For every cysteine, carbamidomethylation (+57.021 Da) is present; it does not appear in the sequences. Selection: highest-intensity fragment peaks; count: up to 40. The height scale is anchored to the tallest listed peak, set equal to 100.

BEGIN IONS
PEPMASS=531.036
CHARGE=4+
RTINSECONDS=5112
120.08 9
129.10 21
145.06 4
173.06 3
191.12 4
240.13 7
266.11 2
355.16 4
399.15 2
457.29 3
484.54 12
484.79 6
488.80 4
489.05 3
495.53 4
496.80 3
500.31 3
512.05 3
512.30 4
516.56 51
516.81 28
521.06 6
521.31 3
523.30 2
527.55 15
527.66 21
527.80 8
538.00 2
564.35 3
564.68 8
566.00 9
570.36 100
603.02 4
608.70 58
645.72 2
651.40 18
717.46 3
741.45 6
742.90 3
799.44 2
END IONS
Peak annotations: 457.29 (y4); 742.90 (y13++); 799.44 (y14++ +I); 129.10 (y1-H2O); 191.12 (a2); 120.08 (immonium F)
Likeliest peptide: AFTGFIVEREWAGVTPGRK (60%)
Observed mass: 2120.115 Da

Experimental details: The sample was prepared from Trichoplusia ni. Cleavage enzyme: trypsin. Acquisition details: instrument Orbitrap Exploris 480, fragmentation HCD.